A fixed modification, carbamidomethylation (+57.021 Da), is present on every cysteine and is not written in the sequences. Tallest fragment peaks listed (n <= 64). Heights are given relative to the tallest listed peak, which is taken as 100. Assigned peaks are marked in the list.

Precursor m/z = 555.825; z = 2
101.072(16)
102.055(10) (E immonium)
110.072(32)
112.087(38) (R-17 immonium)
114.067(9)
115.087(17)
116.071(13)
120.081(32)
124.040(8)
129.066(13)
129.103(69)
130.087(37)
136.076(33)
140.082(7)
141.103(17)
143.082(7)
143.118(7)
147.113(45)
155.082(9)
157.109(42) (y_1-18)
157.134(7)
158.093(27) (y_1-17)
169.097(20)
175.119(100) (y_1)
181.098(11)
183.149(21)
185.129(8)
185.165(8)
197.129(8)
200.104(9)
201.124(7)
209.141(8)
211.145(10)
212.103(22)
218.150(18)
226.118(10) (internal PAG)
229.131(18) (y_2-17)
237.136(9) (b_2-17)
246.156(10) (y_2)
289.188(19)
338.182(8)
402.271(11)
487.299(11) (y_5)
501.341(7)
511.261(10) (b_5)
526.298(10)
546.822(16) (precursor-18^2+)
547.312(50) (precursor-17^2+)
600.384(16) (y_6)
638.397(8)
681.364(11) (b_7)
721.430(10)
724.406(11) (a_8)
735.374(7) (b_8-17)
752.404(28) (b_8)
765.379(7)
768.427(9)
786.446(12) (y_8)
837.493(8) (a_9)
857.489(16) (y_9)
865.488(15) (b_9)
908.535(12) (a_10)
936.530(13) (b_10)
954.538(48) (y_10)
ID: RPAGELGALAR
Confidence in the match: almost certain, 99%
Close rivals: none
Chemical formula: C47H83N17O14; Cleavages seen: 9 of 10; Protein's organism: Bordetella bronchiseptica; Precursor neutral mass: 1109.635 Da

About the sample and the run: Sampled organism(s): Bordetella bronchiseptica. Sample conditions: material: cells; medium: Stainer-Scholte medium. Proteins were subjected to digestion with trypsin. The instrument was Q Exactive.